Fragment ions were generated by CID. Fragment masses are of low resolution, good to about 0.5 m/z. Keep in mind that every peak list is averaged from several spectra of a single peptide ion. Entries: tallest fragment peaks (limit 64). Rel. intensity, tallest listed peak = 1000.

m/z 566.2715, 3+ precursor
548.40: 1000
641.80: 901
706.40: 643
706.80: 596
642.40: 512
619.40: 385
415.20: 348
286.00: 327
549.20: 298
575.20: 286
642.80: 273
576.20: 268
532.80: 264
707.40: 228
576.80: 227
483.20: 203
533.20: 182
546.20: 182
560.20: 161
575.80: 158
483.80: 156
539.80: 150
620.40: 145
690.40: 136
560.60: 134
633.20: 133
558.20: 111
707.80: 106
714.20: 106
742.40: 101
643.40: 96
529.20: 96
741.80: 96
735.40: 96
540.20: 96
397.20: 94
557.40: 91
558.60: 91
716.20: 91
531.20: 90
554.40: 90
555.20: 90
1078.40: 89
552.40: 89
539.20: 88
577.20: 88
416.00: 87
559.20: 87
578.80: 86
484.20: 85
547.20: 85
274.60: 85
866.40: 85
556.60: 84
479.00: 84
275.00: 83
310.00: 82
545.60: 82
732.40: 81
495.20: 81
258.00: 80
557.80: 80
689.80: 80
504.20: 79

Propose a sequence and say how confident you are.
1) [+42.0106]-GDAEMSVFGAAAPYLR | 0.99

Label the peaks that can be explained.
548.40 = y4+, 619.40 = y5+, 690.40 = y6+, 483.20 = y9++, 532.80 = y10++, 576.80 = y11++, 641.80 = y12++, 706.40 = y13++, 741.80 = y14++, 286.00 = b3+, 415.20 = b4+, 546.20 = b5+, 633.20 = b6+, 732.40 = b7+, 504.20 = b10++, 1078.40 = b11+, 539.80 = b11++, 575.20 = b12++, 397.20 = b4-H2O+, 560.60 = p-H2O+++, 547.20 = b5+ 13C, 620.40 = y5+ 13C

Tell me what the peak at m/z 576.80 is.
The signal at m/z 576.80 corresponds to y11++, namely the last 11 residues (SVFGAAAPYLR), charge 2+.

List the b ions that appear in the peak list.
b3, b4, b5, b6, b7, b10, b11 and b12.

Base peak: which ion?
m/z 548.40: y4+, the last 4 residues (PYLR), charge 1+.